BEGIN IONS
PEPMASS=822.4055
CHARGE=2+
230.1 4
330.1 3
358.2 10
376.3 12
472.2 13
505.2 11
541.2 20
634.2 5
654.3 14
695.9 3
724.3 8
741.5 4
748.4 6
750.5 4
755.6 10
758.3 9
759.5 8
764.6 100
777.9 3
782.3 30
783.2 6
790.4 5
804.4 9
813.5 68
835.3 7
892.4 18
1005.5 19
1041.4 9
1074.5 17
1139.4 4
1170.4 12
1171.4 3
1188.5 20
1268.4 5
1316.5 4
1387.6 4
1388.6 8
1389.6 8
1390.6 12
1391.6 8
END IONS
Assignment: (+229.16)-QNS(+79.97)LGSNEEK(+229.16), 0.99
Mods: a TMT 6/10/11-plex tag on the N-terminus, phosphorylation on S3 and a TMT 6/10/11-plex tag on K10
Calculated monoisotopic mass: 1642.7969 Da
Source protein: WW domain-binding protein 4 (WBP4, O75554)
Protein positions: 275-284
Species: Homo sapiens
Neutral mass: 1642.796 Da
Order not shown by the fragments: none
Fragment ions: {"a1": 330.1, "b1": 358.2, "y1": 376.3, "b2": 472.2, "y2": 505.2, "b3-H3PO4": 541.2, "y3": 634.2, "b4-H3PO4": 654.3, "a4": 724.3, "y4": 748.4, "p-H2O++": 813.5, "y5": 835.3, "y6": 892.4, "y7": 1005.5, "b8-H3PO4": 1041.4, "y8-H3PO4": 1074.5, "b8": 1139.4, "b9-H3PO4": 1170.4, "b9-H3PO4 isotope": 1171.4, "y9-H3PO4": 1188.5}

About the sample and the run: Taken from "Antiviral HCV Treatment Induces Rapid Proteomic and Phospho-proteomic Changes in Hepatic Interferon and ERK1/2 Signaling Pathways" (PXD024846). The origin of the sample is Homo sapiens. Sample details: material: liver biopsy; clinical group: chronic hepatitis C virus infection; treatment: before and after direct-acting antiviral therapy mixed in TMT plex. Measurements were performed with Orbitrap Fusion as the instrument. MS2 resolution: low (0.5 m/z tolerance).